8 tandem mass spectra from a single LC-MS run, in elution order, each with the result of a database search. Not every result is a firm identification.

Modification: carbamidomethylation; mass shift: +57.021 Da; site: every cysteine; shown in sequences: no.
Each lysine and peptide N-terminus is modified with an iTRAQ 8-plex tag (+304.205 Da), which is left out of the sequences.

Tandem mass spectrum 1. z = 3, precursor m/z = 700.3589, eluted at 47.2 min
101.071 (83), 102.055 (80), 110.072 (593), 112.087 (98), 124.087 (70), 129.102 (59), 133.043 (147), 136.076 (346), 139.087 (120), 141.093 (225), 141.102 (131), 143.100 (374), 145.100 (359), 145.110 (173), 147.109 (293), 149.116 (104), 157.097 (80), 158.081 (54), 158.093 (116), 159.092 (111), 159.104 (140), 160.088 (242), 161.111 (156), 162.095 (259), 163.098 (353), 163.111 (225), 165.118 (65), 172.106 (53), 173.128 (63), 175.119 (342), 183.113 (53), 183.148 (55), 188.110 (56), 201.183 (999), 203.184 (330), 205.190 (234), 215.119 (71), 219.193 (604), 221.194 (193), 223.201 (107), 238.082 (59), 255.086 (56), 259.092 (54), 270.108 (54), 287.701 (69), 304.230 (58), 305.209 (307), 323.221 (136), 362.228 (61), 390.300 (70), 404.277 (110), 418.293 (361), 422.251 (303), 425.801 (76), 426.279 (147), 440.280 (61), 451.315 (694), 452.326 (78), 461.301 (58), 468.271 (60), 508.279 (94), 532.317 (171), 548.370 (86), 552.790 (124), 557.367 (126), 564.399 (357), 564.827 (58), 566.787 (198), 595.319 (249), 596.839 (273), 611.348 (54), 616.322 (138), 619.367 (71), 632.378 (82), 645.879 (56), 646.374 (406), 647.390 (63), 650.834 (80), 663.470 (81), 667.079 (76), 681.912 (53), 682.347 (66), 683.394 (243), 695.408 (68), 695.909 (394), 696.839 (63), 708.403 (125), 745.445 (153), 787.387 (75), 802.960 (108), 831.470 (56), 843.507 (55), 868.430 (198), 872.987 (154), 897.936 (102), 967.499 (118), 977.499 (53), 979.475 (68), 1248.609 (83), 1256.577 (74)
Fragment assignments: 102.055 -> immonium E | 112.087 -> immonium R-NH3 | 133.043 -> immonium C(cam) | 136.076 -> immonium Y | 158.093 -> y1-NH3 | 175.119 -> y1 | 287.701 -> b2++ | 390.300 -> a1 | 418.293 -> b1 | 422.251 -> b5++ | 508.279 -> y4 | 557.367 -> b2-NH3 | 566.787 -> b7++ | 595.319 -> y5 | 616.322 -> b8++ | 708.403 -> y6 | 787.387 -> b11-H2O++ | 843.507 -> b5 | 868.430 -> y7 | 967.499 -> y8 | 1256.577 -> y10
Possible peptides: {"LRPGDCEVCISYLGR": "99%"}

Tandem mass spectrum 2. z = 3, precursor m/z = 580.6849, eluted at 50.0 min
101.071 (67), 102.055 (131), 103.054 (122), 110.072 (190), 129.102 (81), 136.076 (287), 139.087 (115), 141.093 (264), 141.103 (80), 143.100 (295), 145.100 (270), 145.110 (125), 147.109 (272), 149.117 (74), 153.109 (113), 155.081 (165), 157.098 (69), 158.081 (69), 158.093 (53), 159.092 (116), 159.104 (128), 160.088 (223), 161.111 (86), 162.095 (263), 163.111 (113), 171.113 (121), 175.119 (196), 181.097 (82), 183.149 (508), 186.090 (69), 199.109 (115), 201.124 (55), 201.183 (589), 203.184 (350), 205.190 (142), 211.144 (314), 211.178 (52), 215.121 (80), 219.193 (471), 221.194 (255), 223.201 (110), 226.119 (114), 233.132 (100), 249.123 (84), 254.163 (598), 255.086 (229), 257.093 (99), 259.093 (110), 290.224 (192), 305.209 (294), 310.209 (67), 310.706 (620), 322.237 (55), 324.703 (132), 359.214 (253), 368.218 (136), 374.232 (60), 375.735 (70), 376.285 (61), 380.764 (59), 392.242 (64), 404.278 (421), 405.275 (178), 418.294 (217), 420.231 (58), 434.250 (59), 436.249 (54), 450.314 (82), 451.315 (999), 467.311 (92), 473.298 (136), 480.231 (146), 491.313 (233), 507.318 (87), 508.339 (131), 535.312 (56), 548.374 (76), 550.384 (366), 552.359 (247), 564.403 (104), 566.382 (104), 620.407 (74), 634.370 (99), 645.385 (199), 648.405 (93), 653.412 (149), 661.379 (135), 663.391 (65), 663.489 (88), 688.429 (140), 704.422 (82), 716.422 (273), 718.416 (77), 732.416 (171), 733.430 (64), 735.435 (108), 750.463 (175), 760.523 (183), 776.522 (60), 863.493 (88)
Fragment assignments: 305.209 -> tag ion | 376.285 -> a1 | 380.764 -> y4++ | 404.278 -> b1 | 451.315 -> y1 | 473.298 -> b2-H2O | 491.313 -> b2 | 550.384 -> y2 | 661.379 -> b4 | 704.422 -> a5 | 732.416 -> b5 | 760.523 -> y4
Possible peptides: {"VSP[+15.9949]GAFTPLVK": "60%", "another sequence or form": "40%"}

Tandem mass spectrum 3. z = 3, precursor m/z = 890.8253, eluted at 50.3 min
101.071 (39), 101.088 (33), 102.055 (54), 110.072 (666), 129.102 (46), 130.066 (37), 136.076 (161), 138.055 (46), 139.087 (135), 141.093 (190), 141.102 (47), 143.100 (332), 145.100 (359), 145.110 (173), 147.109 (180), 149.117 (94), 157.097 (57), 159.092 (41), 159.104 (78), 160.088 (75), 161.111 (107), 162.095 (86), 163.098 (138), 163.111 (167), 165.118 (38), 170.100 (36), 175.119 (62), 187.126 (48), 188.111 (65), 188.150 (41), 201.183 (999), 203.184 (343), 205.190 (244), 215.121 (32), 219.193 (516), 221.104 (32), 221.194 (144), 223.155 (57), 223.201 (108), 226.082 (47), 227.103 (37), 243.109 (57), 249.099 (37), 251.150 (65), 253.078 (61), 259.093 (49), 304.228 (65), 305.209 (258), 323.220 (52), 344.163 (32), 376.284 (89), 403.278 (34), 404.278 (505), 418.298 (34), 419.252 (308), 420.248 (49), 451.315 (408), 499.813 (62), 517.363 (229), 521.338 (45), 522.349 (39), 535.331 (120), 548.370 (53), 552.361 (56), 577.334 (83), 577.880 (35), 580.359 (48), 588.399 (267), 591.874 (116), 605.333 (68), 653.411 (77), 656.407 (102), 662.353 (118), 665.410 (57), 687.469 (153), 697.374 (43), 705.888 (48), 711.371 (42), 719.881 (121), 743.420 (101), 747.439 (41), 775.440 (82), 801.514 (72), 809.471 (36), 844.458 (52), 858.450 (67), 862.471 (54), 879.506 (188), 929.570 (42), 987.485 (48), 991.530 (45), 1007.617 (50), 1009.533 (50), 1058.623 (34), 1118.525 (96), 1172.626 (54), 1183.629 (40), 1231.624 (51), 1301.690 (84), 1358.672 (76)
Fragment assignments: 102.055 -> immonium E | 136.076 -> immonium Y | 159.092 -> immonium W | 305.209 -> tag ion | 419.252 -> b1 | 451.315 -> y1 | 535.331 -> y2-NH3 | 552.361 -> y2 | 577.334 -> a2 | 605.333 -> b2 | 653.411 -> y3 | 656.407 -> y6++ | 662.353 -> b3 | 747.439 -> a4 | 775.440 -> b4 | 844.458 -> b5-H2O | 862.471 -> b5 | 879.506 -> y5 | 991.530 -> b6-H2O | 1009.533 -> b6 | 1358.672 -> b9
Possible peptides: {"NWGLSFYADKPETTK as its M+1 isotope": "99%"}

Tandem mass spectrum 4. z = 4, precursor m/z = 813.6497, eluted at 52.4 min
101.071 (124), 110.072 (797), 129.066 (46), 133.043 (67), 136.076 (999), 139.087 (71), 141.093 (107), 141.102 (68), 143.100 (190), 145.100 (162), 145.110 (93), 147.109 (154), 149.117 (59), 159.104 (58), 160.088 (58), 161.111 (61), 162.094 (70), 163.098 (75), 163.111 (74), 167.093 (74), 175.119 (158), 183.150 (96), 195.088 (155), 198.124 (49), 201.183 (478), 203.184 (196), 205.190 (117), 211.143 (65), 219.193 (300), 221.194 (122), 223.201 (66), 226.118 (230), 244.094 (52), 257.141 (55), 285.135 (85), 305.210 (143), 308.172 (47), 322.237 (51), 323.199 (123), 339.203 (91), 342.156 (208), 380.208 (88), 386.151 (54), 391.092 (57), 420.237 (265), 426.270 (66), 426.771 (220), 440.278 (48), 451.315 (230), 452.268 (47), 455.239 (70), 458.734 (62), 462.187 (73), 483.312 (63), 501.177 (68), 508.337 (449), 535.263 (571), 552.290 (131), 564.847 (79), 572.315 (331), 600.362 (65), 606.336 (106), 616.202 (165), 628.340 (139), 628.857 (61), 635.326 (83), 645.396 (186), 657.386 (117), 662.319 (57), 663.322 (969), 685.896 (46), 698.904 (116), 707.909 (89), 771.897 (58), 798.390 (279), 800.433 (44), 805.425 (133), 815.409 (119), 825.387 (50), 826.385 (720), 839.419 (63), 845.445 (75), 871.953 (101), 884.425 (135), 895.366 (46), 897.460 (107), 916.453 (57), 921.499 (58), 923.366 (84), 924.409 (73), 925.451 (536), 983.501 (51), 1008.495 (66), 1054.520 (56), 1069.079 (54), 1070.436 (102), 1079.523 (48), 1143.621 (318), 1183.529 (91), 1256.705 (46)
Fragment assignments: 101.071 -> immonium Q | 110.072 -> immonium H | 133.043 -> immonium C(cam) | 136.076 -> immonium Y | 167.093 -> int GH-CO | 183.150 -> int IP-CO | 195.088 -> int GH | 198.124 -> int PQ-CO | 211.143 -> int IP | 226.118 -> int PQ | 257.141 -> int HF-CO | 285.135 -> int HF | 305.210 -> tag ion | 308.172 -> int LGH | 323.199 -> y3++ | 339.203 -> int PLQ | 342.156 -> int GHF | 391.092 -> int CDD | 420.237 -> b1 | 451.315 -> y1 | 455.239 -> int LGHF | 458.734 -> y5-NH3++ | 501.177 -> int PQCD | 508.337 -> y2 | 535.263 -> b2 | 572.315 -> y7++ | 616.202 -> int PQCDD | 628.857 -> y8++ | 635.326 -> a3 | 645.396 -> y3 | 663.322 -> b3 | 798.390 -> a4 | 805.425 -> y4 | 826.385 -> b4 | 897.460 -> a5 | 916.453 -> y5-NH3 | 924.409 -> b13++ | 925.451 -> b5 | 1143.621 -> y7 | 1256.705 -> y8
Possible peptides: {"DDQYVPQCDDLGHFIPLQCHGK as its M+1 isotope": "98%"}

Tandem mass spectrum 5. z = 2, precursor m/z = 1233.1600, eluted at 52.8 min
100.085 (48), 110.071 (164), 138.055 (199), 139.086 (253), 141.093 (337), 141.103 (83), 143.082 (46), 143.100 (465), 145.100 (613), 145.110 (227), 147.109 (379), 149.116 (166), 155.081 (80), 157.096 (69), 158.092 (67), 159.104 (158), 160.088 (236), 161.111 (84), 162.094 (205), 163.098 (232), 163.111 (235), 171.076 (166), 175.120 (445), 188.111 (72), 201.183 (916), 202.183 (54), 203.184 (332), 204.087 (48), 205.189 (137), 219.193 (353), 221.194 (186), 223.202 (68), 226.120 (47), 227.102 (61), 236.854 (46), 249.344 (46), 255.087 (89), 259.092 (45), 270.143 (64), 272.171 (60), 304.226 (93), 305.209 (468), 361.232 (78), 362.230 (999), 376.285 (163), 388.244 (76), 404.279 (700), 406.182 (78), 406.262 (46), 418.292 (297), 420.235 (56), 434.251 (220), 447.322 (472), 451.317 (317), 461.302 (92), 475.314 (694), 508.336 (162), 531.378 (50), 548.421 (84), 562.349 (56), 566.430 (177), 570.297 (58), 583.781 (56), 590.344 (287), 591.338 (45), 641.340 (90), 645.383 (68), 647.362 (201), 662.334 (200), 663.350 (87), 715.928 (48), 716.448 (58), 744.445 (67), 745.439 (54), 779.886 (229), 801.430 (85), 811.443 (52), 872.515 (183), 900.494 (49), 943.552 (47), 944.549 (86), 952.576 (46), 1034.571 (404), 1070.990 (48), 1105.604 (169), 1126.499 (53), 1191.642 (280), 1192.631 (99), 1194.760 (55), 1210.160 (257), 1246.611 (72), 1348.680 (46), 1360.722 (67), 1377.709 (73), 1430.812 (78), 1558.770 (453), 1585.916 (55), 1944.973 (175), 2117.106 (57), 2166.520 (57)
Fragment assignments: 305.209 -> tag ion | 376.285 -> a1 | 404.279 -> b1 | 451.317 -> y1 | 461.302 -> b2 | 508.336 -> y2 | 562.349 -> a3 | 590.344 -> b3 | 647.362 -> b4 | 801.430 -> b6 | 872.515 -> a7 | 900.494 -> b7 | 1034.571 -> y7 | 1105.604 -> y8 | 1246.611 -> b9
Possible peptides: {"VGEGPGVCWLAPEQTAGK as its M+1 isotope": "99%"}

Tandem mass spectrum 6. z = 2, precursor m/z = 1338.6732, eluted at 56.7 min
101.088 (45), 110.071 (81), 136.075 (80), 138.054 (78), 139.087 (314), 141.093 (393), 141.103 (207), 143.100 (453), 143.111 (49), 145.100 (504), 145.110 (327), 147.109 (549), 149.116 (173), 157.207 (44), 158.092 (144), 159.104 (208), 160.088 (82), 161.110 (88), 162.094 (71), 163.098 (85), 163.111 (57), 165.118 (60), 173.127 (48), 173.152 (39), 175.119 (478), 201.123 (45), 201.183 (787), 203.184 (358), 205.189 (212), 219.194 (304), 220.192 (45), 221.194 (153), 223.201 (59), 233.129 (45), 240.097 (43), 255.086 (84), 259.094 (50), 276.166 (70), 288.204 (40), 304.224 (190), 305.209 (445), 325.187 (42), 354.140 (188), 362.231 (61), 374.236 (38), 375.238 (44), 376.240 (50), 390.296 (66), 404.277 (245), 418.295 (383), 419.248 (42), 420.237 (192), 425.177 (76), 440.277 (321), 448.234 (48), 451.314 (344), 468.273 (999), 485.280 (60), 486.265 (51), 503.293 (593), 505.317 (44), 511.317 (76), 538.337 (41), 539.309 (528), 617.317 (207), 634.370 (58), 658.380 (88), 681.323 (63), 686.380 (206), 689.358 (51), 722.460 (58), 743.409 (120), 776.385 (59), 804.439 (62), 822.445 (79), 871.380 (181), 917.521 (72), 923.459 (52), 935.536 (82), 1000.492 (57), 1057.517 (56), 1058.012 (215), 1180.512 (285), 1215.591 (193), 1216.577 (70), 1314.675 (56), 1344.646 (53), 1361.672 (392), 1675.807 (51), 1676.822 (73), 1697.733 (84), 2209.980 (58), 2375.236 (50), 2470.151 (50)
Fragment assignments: 136.075 -> immonium Y | 158.092 -> y1-NH3 | 175.119 -> y1 | 276.166 -> y2 | 325.187 -> int PLN | 375.238 -> y3 | 440.277 -> a1 | 468.273 -> b1 | 485.280 -> y4-H2O | 486.265 -> y4-NH3 | 503.293 -> y4 | 511.317 -> a2 | 539.309 -> b2 | 658.380 -> a3 | 686.380 -> b3 | 689.358 -> y6 | 743.409 -> b4 | 776.385 -> y7 | 923.459 -> y8 | 1000.492 -> b6 | 1215.591 -> b8 | 1314.675 -> b9 | 1344.646 -> y12-NH3 | 1361.672 -> y12 | 1675.807 -> y15 | 1676.822 -> y15 isotope
Possible peptides: {"YAFGQETNVPLNNFSADQVTR as its M+1 isotope": "98%"}

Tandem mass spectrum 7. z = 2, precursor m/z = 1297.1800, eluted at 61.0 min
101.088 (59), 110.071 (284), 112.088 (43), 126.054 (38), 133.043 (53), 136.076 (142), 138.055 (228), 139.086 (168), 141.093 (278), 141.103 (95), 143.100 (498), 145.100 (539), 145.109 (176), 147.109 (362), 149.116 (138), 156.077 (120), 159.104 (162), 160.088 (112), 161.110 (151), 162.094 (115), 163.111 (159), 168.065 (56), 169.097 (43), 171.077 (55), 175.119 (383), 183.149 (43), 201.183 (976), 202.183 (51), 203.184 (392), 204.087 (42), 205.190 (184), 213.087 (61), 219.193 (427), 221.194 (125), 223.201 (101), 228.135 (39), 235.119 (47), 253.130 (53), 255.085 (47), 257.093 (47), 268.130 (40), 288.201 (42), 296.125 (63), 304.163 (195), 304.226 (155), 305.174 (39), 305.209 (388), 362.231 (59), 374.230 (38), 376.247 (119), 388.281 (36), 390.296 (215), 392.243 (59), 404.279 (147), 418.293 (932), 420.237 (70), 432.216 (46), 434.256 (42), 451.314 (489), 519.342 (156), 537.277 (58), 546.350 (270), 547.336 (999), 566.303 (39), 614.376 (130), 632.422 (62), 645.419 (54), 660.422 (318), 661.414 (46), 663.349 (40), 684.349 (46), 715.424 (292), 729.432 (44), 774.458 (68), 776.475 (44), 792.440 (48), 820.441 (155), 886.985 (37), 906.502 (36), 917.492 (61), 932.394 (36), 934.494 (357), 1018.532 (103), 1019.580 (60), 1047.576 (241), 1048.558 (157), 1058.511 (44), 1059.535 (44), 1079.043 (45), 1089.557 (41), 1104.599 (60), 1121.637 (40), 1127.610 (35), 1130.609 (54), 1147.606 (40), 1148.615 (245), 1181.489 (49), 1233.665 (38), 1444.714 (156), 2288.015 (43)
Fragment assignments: 133.043 -> immonium C(cam) | 136.076 -> immonium Y | 305.209 -> tag ion | 390.296 -> a1 | 418.293 -> b1 | 451.314 -> y1 | 519.342 -> a2 | 547.336 -> b2 | 614.376 -> y2 | 632.422 -> a3 | 660.422 -> b3 | 715.424 -> y3 | 820.441 -> b4 | 906.502 -> a5 | 917.492 -> y5 | 934.494 -> b5 | 1018.532 -> y6 | 1019.580 -> a6 | 1047.576 -> b6 | 1079.043 -> y16-H2O++ | 1130.609 -> b7-H2O | 1148.615 -> b7 | 1444.714 -> b10-NH3
Possible peptides: {"LEICNLTPDTLTSDTYK as its M+1 isotope": "99%"}

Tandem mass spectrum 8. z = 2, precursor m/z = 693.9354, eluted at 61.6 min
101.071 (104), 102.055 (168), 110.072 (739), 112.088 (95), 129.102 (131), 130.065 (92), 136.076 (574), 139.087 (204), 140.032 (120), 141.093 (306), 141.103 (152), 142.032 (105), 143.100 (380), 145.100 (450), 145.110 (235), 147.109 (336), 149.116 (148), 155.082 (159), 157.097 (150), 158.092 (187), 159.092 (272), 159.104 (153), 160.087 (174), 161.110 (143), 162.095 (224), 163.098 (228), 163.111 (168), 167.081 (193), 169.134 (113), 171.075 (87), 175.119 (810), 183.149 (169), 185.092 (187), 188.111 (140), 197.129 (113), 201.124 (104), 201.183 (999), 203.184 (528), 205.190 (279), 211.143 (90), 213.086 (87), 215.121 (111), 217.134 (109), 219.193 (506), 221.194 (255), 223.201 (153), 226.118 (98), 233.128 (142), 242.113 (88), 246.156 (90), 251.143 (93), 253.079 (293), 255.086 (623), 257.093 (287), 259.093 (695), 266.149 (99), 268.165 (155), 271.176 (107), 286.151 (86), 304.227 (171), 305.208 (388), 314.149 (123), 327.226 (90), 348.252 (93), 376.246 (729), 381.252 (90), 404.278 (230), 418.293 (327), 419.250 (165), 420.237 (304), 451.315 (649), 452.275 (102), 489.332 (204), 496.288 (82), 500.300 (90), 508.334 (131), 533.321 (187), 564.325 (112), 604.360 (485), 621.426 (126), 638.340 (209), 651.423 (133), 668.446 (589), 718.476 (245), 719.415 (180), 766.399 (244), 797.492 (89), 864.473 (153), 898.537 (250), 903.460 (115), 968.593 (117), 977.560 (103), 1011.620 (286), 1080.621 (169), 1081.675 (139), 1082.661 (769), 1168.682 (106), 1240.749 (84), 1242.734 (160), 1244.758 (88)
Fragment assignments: 112.088 -> immonium R-NH3 | 158.092 -> y1-NH3 | 175.119 -> y1 | 271.176 -> y2-NH3 | 348.252 -> a1 | 376.246 -> b1 | 489.332 -> b2 | 651.423 -> y6-NH3 | 668.446 -> y6 | 719.415 -> b4 | 797.492 -> y7 | 898.537 -> y8 | 1011.620 -> y9 | 1081.675 -> b8-H2O
Possible peptides: {"ALTQ[+0.9840]PLGLLR": "99%"}

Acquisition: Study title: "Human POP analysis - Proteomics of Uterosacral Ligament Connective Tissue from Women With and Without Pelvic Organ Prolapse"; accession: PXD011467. In terms of species, the sample is from Homo sapiens. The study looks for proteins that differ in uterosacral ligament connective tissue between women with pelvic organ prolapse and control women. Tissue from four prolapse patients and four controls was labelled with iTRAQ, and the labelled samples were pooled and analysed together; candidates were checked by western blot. Tissue ground in liquid nitrogen, extracted in SDS/DTT/Tris buffer at 95 °C with sonication, tryptic digestion, iTRAQ labelling, LC-MS/MS on a Q Exactive. Experimental condition: material: uterosacral ligament connective tissue. Proteolytic enzyme: trypsin. Measurements were performed with Q Exactive as the instrument.